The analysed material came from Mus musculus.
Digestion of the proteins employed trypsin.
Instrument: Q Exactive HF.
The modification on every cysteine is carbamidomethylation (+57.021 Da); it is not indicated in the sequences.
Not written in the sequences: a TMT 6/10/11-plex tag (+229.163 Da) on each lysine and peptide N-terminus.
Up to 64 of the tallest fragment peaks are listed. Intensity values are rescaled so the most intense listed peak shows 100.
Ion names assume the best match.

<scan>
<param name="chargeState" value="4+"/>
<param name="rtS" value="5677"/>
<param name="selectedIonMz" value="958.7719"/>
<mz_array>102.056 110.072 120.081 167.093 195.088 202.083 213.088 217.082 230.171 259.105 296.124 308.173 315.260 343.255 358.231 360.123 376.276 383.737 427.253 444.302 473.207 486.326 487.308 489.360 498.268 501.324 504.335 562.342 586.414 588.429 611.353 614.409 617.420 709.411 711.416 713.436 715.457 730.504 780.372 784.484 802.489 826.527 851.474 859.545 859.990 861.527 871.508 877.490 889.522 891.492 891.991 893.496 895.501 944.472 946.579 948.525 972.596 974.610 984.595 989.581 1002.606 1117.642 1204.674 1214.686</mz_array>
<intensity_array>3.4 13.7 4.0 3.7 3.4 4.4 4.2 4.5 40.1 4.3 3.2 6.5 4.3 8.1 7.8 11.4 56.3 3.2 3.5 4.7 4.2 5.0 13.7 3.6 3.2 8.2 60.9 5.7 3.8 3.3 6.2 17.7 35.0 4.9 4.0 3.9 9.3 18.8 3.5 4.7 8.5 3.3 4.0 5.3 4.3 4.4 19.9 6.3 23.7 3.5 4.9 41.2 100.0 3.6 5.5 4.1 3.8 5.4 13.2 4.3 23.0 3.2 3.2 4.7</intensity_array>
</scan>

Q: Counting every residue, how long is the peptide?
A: Peptide length = 31 residues.

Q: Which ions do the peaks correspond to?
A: 376.28 = y1 +K, 504.34 = y2 +Q, 617.42 = y3 +I, 730.50 = y4 +L, 859.55 = y5 +E, 946.58 = y6 +S, 1117.64 = y8 +GN, 1204.67 = y9 +S, 343.26 = b1 +L, 444.30 = b2 +T, 501.32 = b3 +G, 614.41 = b4 +L, 715.46 = b5 +T, 802.49 = b6 +S, 889.52 = b7 +S, 1002.61 = b8 +I, 1214.69 = b10 +PD, 891.49 = b15++, 486.33 = y2-H2O, 487.31 = y2-NH3, 784.48 = b6-H2O, 871.51 = b7-H2O, 984.60 = b8-H2O, 315.26 = a1, 586.41 = a4, 861.53 = a7, 974.61 = a8, 167.09 = GH-CO internal, 195.09 = GH internal, 202.08 = NS internal, 213.09 = PD internal, 217.08 = SE internal, 259.11 = SGN internal, 308.17 = LGH internal, 360.12 = PDM[+15.9949] internal, 473.21 = IPDM[+15.9949] internal, 102.06 = immonium E, 110.07 = immonium H, 120.08 = immonium F, 230.17 = tag ion, 891.99 = b15++ isotope

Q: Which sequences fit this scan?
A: LTGLTSSIPDM[+15.9949]ILGHLFSQEELSGNSELIQK
Reliability: firm, 99%

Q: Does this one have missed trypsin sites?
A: Zero missed sites.

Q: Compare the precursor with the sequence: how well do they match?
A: Since the calculated m/z is 958.7668, the error works out to +5.3 ppm.

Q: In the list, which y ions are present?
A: y1, y2, y3, y4, y5, y6, y8 and y9.